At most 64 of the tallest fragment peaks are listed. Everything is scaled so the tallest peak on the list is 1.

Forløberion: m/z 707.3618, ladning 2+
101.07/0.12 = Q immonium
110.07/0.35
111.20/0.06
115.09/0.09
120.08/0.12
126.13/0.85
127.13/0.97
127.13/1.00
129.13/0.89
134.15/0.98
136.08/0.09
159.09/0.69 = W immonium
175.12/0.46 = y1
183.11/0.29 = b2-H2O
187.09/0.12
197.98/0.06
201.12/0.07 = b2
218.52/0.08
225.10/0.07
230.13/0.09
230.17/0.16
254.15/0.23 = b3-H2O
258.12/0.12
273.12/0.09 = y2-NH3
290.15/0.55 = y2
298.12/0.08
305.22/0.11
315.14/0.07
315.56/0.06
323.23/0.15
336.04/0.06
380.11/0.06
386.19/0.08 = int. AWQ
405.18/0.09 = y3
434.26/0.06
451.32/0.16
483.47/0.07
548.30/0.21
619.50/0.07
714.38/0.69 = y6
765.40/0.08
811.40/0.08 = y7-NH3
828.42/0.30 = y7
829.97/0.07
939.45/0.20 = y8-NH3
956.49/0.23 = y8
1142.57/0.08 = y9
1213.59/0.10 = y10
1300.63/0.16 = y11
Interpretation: ISAWQNPVLDDR
Probability correct: 99%
Mods: none
Formula: C62H96N18O20
Calculated monoisotopic mass: 1412.7048 Da
Mass error: +3.0 ppm
Intensity explained: 38%
Backbone bonds with an ion: 9 of 11
Protein: Non-lysosomal glucosylceramidase (Gba2, Q69ZF3)
Location: 450-461
Neutral mass: 1412.709 Da

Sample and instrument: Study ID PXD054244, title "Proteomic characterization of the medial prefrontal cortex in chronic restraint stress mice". Source organism: Mus musculus. Sample conditions: material: medial prefrontal cortex. Proteins were digested with trypsin. Measurements were performed with Orbitrap Fusion Lumos as the instrument.